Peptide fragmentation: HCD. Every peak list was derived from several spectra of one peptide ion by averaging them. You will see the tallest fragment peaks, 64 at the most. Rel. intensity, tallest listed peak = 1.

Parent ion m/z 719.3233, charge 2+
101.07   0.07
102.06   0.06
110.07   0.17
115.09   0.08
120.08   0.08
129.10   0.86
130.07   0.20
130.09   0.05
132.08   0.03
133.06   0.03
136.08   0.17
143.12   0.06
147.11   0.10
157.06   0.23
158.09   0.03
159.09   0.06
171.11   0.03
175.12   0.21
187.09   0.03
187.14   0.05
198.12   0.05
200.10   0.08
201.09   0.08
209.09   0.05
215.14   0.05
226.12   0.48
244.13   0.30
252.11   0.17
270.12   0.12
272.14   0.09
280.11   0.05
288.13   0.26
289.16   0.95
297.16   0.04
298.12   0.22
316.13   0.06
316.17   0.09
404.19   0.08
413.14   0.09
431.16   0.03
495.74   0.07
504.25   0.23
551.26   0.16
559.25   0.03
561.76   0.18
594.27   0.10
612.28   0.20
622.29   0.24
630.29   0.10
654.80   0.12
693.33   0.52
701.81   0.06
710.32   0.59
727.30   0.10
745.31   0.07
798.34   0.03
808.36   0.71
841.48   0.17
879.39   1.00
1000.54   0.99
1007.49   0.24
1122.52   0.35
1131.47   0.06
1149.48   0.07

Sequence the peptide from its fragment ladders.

Precursor m/z = 719.3233, charge = 2+, neutral mass = 1436.632 Da.

For the y series, read from the C-terminus and start from water plus a proton (19.018):
y1 175.12: +156.10 = R
y2 289.16: +114.04 = N
y3 404.19: +115.03 = D
y4 551.26: +147.07 = F
y5 622.29: +71.03 = A
y6 693.33: +71.04 = A
y7 808.36: +115.03 = D
y8 879.39: +71.03 = A
y9 1007.49: +128.10 = K
y10 1122.52: +115.03 = D
Interval from the last y ion to the full peptide (MH+): 315.12 = a gap that could be E + W

We read the b series from the N-terminus, starting from a proton (1.007):
b2 316.13: +315.12 = a gap that could be E + W
b3 431.16: +115.03 = D
b4 559.25: +128.09 = K
b5 630.29: +71.04 = A
b6 745.31: +115.02 = D
b 1149.48: +404.17 = a stretch of undetermined residues
From the last b ion to the whole peptide (MH+, less water): 270.15 = a gap that could be N + R

These steps get as far as {315.12}DKADAAFDNR, leaving the gaps open.

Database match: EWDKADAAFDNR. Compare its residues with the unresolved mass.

The gap of 315.12 is EW, calculated 315.122.
Whole peptide: calculated 1436.632 Da, measured 1436.632.

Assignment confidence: very strong
Fragment matches:
y(1) +R 175.12
y(2) +N 289.16
y(3) +D 404.19
y(4) +F 551.26
y(5) +A 622.29
y(6) +A 693.33
y(7) +D 808.36
y(8) +A 879.39
y(9) +K 1007.49
y(9)(2+) 504.25
y(10) +D 1122.52
y(10)(2+) 561.76
y(11)(2+) +W 654.80
b(2) +EW 316.13
b(3) +D 431.16
b(4) +K 559.25
b(5) +A 630.29
b(6) +D 745.31
b(10) 1149.48
y(1)-NH3 158.09
y(2)-NH3 272.14
y(9)-NH3(2+) 495.74
b(2)-H2O 298.12
b(3)-H2O 413.14
b(5)-H2O 612.28
b(6)-H2O 727.30
b(7)-H2O 798.34
b(10)-H2O 1131.47
a(1) 102.06
a(2) 288.13
p-H2O(2+) 710.32
int(DK) 244.13
imm F 120.08
imm W 159.09